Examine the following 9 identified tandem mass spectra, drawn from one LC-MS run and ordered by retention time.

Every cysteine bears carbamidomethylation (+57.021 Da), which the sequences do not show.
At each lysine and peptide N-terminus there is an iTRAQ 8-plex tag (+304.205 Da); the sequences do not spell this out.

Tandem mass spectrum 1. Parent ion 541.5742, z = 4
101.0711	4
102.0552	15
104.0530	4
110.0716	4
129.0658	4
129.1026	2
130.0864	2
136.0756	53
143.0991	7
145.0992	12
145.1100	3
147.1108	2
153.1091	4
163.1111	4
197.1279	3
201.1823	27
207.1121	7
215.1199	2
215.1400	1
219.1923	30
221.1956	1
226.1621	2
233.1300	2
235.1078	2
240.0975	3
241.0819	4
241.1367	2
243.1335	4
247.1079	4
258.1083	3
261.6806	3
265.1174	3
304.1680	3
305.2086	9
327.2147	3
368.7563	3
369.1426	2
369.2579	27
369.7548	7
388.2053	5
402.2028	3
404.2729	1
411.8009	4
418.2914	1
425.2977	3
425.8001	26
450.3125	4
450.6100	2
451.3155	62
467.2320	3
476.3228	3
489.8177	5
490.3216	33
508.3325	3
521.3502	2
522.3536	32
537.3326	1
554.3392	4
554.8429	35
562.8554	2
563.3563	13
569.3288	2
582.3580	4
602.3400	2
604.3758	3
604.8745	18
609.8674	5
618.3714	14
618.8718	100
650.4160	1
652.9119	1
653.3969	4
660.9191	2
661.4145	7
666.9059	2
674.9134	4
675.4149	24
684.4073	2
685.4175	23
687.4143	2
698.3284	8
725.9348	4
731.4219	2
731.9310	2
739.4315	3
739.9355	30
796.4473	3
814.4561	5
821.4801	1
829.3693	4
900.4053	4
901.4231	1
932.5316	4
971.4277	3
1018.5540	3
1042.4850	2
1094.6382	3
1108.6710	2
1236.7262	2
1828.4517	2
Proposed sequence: KLEEQIEYAK (firm, 99%)
Precursor mass error: -1.8 ppm; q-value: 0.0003; Taxon: Penaeus vannamei
Peak annotations:
imm Q 101.0711
imm E 102.0552
imm Y 136.0756
int(YA-CO) 207.1121
int(LE-CO) 215.1400
y1++ 226.1621
int(YA) 235.1078
int(EQ-H2O) 240.0975
int(LE) 243.1335
int(EQ) 258.1083
y2++ 261.6806
b1++ 369.2579
b2++ 425.8001
y1 451.3155
b3++ 490.3216
y2 522.3536
b4++ 554.8429
b5-H2O++ 609.8674
b5++ 618.8718
b6-NH3++ 666.9059
b6++ 675.4149
y3 685.4175
b7-NH3++ 731.4219
b7++ 739.9355
y4-H2O 796.4473
y4 814.4561
b4 1108.6710
b5 1236.7262
Another precursor seems to contribute: YDDMAAAMK/3 at m/z 541.95, with y2 582.3580, y3 653.3969, b3 698.3284, b4 829.3693, b5 900.4053, b7 1042.4850

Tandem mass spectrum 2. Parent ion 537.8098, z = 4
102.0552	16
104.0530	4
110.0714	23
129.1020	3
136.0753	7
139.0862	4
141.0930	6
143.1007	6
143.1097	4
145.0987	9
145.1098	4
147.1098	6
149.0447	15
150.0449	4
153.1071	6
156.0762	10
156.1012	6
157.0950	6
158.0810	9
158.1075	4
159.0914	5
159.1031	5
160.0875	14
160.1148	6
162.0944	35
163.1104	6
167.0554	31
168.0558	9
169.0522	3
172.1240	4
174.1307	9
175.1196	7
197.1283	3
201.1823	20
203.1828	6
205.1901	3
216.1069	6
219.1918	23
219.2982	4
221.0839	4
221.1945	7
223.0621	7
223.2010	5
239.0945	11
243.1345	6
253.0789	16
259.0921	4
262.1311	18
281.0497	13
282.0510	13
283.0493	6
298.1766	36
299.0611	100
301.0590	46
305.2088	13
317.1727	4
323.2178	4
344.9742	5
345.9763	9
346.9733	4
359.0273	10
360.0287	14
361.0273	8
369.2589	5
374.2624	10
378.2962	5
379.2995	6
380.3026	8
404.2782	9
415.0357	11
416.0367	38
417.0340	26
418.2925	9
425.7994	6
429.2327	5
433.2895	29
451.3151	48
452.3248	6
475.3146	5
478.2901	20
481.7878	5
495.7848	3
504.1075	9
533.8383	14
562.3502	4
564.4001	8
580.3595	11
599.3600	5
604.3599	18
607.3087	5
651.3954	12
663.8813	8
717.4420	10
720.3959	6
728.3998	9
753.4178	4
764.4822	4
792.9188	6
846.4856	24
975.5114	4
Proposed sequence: KLSEMEEELK (good, 90%)
Precursor mass error: -8.1 ppm; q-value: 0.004; Taxon: Penaeus vannamei
Peak annotations:
imm E 102.0552
imm M 104.0530
tag ion 305.2088
b1++ 369.2589
b2++ 425.7994
y1 451.3151
b4++ 533.8383
y2 564.4001
b5++ 599.3600
b6++ 663.8813
b7++ 728.3998
b8++ 792.9188
Another precursor seems to contribute: VAELEIAEK/3 at m/z 537.32, with b2 475.3146, y2 580.3595, b3 604.3599, y3 651.3954, b4 717.4420, y4 764.4822, b5 846.4856

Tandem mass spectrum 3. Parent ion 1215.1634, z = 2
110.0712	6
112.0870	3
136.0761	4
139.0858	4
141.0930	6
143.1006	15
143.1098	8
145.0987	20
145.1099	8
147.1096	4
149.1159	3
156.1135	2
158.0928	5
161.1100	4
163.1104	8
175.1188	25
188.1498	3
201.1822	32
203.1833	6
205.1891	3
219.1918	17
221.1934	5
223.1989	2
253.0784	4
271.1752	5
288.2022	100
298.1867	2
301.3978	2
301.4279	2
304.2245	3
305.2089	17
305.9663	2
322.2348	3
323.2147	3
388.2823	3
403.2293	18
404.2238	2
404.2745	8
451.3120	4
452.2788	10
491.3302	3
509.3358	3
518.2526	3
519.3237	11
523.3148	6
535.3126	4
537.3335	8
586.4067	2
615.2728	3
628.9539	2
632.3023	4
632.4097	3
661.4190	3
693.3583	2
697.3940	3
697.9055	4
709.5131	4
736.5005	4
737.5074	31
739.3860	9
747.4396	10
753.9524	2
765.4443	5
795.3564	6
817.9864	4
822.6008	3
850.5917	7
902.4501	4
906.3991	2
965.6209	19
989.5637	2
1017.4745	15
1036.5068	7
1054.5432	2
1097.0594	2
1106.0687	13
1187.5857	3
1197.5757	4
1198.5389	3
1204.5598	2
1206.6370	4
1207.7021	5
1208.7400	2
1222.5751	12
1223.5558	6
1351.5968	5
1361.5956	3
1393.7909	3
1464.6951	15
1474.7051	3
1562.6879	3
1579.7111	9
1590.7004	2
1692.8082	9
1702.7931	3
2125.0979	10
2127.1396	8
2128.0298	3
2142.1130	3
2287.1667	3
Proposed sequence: KIDIEGELQYNDDLR (firm, 99%)
Precursor mass error: +2.6 ppm; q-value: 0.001; Taxon: Penaeus vannamei
Peak annotations:
imm R-NH3 112.0870
imm Y 136.0761
y1-NH3 158.0928
y1 175.1188
y2-NH3 271.1752
y2 288.2022
y3 403.2293
y4 518.2526
y5-NH3 615.2728
y5 632.3023
a1 709.5131
b1 737.5074
b8++ 753.9524
y6 795.3564
b9++ 817.9864
a2 822.6008
b2 850.5917
y7-NH3 906.3991
b3 965.6209
y8 1036.5068
y10-H2O 1204.5598
prec-NH3++ 1206.6370
y10 1222.5751
y11 1351.5968
b7 1393.7909
y12 1464.6951
y13-NH3 1562.6879
y13 1579.7111
y14 1692.8082
b13-NH3 2125.0979
b13 2142.1130

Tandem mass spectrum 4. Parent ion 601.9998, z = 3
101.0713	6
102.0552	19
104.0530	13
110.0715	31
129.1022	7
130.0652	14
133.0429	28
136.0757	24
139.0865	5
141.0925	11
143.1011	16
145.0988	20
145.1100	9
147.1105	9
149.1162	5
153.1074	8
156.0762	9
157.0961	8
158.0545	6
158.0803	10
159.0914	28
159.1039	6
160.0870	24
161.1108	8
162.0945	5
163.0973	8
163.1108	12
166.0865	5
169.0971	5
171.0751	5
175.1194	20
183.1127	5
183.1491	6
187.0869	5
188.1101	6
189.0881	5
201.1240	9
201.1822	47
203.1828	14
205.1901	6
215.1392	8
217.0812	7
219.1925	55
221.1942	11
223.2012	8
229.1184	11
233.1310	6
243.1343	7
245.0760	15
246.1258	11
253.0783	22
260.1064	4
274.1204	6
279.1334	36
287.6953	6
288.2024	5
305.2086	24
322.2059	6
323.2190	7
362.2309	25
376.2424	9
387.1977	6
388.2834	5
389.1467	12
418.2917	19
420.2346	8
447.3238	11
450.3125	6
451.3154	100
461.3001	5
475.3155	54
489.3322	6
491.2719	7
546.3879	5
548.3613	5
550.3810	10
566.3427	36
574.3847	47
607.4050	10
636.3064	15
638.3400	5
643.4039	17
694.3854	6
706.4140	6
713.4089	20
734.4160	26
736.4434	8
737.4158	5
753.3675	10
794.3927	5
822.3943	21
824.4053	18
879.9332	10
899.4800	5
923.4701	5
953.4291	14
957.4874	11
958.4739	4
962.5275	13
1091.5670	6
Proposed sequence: GIVCIDEFDK (firm, 99%)
Precursor mass error: +4.3 ppm; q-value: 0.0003; Taxon: Penaeus vannamei
Peak annotations:
imm E 102.0552
imm C(cam) 133.0429
tag ion 305.2086
b1 362.2309
int(CID) 389.1467
a2 447.3238
y1 451.3154
b2 475.3155
a3 546.3879
y2 566.3427
b3 574.3847
y3 713.4089
b4 734.4160
y5 957.4874
b6 962.5275
b7 1091.5670

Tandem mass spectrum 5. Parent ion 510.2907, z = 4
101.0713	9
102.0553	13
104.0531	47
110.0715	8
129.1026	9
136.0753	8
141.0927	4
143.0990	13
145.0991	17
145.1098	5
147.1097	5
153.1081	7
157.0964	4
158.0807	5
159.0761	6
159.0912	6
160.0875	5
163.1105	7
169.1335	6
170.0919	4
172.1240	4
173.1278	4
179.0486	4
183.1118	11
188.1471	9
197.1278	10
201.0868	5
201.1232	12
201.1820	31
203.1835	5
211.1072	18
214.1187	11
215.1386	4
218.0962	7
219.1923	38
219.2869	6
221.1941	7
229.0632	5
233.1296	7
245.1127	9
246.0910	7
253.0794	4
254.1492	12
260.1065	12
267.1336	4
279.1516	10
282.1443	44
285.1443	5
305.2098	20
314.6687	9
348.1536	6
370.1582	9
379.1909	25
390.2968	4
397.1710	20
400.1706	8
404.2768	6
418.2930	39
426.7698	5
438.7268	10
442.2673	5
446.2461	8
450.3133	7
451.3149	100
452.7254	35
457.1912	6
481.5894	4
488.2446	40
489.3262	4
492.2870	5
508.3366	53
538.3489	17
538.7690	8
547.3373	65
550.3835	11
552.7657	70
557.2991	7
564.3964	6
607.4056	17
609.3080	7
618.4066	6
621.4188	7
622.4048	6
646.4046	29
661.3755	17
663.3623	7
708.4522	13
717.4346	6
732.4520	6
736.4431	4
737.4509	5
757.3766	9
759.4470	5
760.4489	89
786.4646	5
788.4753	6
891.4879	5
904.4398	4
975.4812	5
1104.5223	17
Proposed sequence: HDAEFAEILTGVK (firm, 99%)
Precursor mass error: -0.9 ppm; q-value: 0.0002; Taxon: Penaeus vannamei
Peak annotations:
imm E 102.0553
imm H 110.0715
b2++ 279.1516
tag ion 305.2098
b3++ 314.6687
int(AEF) 348.1536
b4++ 379.1909
b1 442.2673
y1 451.3149
b5++ 452.7254
b6++ 488.2446
y2 550.3835
b7++ 552.7657
b2 557.2991
y3 607.4056
b8++ 609.3080
y4 708.4522
b4 757.3766
b5 904.4398
b6 975.4812
b7 1104.5223

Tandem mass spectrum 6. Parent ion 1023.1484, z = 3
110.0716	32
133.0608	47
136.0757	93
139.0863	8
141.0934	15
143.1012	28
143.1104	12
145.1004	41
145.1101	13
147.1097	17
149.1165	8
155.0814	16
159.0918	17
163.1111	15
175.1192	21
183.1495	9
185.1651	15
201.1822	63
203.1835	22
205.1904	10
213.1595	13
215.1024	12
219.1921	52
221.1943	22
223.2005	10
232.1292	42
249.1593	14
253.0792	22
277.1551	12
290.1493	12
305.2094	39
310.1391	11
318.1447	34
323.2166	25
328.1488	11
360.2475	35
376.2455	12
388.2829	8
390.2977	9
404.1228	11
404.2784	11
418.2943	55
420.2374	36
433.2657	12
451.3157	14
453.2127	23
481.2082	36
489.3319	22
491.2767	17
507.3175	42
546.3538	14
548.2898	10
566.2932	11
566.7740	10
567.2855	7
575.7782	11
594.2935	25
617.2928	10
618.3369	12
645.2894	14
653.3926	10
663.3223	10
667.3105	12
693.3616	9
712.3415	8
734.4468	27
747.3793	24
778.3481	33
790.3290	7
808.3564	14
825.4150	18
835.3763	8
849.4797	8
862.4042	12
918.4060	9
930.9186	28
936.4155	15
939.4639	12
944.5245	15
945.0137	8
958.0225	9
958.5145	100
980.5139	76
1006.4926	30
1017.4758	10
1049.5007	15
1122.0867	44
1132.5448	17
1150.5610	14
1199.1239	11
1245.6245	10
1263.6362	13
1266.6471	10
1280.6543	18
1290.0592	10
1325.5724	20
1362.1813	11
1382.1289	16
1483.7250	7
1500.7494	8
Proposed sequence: LAGPGMNFDFHQDEARDDEGLWSR (good, 90%)
Precursor mass error: +1.2 ppm; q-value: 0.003; Taxon: Penaeus vannamei
Peak annotations:
imm H 110.0716
imm W 159.0918
y1 175.1192
a1 390.2977
b1 418.2943
b2 489.3319
b3 546.3538
y5 618.3369
y11++ 667.3105
y6 747.3793
y7 862.4042
y15++ 930.9186
prec-NH3+++ 1017.4758
y22++ 1290.0592
y23++ 1325.5724

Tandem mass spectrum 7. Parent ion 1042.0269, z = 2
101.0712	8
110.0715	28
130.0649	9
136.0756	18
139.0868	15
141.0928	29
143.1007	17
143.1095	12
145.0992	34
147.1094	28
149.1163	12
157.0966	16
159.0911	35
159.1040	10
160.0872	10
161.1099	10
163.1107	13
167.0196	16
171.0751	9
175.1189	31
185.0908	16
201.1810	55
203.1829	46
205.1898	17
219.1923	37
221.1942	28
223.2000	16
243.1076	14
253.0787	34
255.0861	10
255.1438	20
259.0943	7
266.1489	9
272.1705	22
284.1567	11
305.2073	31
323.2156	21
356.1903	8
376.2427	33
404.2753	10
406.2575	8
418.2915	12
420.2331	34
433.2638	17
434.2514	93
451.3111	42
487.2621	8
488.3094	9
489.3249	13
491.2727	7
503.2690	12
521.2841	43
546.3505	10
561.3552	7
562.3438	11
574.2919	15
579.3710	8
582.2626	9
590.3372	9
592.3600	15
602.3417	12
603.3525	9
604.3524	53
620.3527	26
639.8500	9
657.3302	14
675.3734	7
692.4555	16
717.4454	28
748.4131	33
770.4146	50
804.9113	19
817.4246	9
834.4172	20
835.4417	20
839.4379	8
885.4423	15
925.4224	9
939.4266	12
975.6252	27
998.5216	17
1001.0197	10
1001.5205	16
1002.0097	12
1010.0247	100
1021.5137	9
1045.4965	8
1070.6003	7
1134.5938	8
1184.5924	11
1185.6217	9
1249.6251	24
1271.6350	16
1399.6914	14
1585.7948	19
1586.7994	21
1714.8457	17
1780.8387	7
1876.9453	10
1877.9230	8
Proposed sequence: ESVQSWLDLM(+15.99)SSQPR (firm, 99%)
Precursor mass error: +1.6 ppm; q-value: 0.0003; Taxon: Penaeus vannamei
Peak annotations:
imm Q 101.0712
imm W 159.0911
y1 175.1189
y2-NH3 255.1438
y2 272.1705
a1 406.2575
b1 434.2514
y4 487.2621
b2-H2O 503.2690
b2 521.2841
y5 574.2919
a3 592.3600
b3-H2O 602.3417
b3 620.3527
y6-CH4SO 657.3302
b4 748.4131
y7-CH4SO 770.4146
b5-H2O 817.4246
y7 834.4172
b5 835.4417
y8-CH4SO 885.4423
y9-CH4SO 998.5216
prec-CH4SO++ 1010.0247
b6 1021.5137
y9-NH3 1045.4965
b7 1134.5938
y10-CH4SO 1184.5924
b8 1249.6251
y11-CH4SO 1271.6350
y12-CH4SO 1399.6914
y14-CH4SO 1585.7948
y14-CH4SO 13C 1586.7994

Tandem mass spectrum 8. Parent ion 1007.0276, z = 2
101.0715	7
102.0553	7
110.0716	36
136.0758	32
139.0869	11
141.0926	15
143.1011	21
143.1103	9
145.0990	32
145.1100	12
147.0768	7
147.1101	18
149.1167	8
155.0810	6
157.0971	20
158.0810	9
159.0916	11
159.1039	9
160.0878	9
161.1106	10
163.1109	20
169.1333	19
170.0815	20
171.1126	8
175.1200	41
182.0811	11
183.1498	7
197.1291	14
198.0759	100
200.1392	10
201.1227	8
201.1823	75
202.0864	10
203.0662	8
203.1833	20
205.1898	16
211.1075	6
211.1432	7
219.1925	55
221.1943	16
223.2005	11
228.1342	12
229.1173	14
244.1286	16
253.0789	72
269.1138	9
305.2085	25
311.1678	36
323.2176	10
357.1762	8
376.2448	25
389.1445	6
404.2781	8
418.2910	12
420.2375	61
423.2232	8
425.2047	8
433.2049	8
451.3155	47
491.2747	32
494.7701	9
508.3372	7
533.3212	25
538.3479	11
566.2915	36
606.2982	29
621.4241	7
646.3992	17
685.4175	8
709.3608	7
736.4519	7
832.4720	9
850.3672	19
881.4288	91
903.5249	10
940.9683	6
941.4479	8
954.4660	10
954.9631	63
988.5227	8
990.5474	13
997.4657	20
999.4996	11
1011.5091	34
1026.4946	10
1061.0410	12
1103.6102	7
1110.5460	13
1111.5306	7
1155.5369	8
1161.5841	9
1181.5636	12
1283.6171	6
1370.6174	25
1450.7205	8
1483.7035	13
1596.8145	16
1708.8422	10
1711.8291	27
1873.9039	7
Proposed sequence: ADDEDFIAFFSK (good, 90%)
Precursor mass error: +2.7 ppm; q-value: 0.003; Taxon: Penaeus vannamei
Peak annotations:
imm E 102.0553
b1 376.2448
y1 451.3155
b2 491.2747
y2 538.3479
b3 606.2982
y3 685.4175
y4 832.4720
b5 850.3672
y5 903.5249
b7 1110.5460
b8 1181.5636

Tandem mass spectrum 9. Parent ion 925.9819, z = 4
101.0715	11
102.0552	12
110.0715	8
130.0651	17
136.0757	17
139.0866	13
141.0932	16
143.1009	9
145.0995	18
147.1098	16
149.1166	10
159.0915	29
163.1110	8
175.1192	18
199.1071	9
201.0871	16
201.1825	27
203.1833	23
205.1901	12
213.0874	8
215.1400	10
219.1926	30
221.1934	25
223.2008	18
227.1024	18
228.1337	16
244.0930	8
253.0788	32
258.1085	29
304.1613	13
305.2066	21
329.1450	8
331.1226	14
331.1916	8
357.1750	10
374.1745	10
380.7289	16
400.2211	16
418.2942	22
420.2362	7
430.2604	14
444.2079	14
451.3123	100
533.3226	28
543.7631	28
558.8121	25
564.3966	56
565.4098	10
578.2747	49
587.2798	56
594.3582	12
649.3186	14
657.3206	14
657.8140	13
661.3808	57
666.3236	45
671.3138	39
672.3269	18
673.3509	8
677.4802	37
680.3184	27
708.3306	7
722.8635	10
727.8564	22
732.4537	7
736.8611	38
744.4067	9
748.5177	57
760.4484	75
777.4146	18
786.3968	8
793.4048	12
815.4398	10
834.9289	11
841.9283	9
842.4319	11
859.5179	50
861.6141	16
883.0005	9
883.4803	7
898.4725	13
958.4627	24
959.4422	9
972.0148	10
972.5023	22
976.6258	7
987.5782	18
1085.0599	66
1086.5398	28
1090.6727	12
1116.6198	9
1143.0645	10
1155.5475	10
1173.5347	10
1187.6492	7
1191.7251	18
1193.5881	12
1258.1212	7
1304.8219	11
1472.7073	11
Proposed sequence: LDQVVQEAETDPEFLEGINKEQFEER (good, 90%)
Precursor mass error: +6.9 ppm; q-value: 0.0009; Taxon: Penaeus vannamei
Peak annotations:
imm Q 101.0715
imm E 102.0552
y1 175.1192
y2 304.1613
int(QEA) 329.1450
int(VQE) 357.1750
b1 418.2942
b2 533.3226
b3 661.3808
y5 708.3306
a4 732.4537
b4 760.4484
y10++ 777.4146
y11++ 841.9283
y11++ 13C 842.4319
b5 859.5179
y12++ 898.4725
y13++ 972.0148
b6 987.5782
y15++ 1085.0599
b7 1116.6198
b8 1187.6492

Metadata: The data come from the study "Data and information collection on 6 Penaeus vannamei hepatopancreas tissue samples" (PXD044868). The sample analysed here came from Penaeus vannamei. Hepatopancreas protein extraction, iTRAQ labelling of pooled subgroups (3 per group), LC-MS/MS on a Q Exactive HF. Sample conditions: material: hepatopancreas; treatment: white spot syndrome virus infection; time: 12 h post infection. Enzyme used for proteolysis: trypsin. The measurements were made on Q Exactive HF.